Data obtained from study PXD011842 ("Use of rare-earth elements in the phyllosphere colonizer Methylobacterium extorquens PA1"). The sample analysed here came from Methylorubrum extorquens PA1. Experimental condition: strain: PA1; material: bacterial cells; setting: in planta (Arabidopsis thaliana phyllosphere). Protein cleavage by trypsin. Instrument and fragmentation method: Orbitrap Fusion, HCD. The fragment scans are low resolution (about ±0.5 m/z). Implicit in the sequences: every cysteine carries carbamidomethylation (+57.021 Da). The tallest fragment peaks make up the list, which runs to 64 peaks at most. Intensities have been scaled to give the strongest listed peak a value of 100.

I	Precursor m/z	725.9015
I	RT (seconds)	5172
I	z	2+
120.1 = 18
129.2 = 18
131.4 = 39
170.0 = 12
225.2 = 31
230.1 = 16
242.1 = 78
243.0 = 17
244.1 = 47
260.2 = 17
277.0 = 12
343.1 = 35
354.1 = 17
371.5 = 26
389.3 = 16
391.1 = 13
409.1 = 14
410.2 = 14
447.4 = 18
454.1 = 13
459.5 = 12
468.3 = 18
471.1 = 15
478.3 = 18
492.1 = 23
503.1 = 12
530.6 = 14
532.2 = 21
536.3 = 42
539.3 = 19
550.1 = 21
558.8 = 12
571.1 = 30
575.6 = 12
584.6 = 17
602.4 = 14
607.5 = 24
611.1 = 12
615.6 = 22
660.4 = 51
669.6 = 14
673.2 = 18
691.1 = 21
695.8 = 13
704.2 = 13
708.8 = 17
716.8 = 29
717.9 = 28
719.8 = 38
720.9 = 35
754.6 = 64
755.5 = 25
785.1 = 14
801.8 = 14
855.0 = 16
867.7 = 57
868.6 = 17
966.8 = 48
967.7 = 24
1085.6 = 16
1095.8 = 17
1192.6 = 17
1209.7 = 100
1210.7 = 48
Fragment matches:
ion	m/z
y(2)	260.2
y(3)	389.3
y(4)	536.3
y(5)	607.5
y(6)	754.6
y(7)	867.7
y(8)	966.8
y(9)	1095.8
y(10)	1209.7
b(2)	242.1
b(5)	584.6
y(1)-H2O	129.2
b(2)-NH3	225.2
b(4)-NH3	468.3
y(11)^2+ or a(6)	669.6
imm F	120.1
y(6) M+1	755.5
y(7) M+1	868.6
y(8) M+1	967.7
y(10) M+1	1210.7
Potential peptides:
* IQNEVLFAFELK [almost certain, 99%]
Molecular formula: C69H107N15O19
Precursor mass error: +1.2 ppm
Explained intensity: 44%
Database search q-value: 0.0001
Protein match: Protein-export protein SecB (secB, A0A1S1P824)
Taxon: Methylorubrum extorquens
Observed mass: 1449.788 Da
Residues whose order the peaks leave open: I1-Q2, L11-K12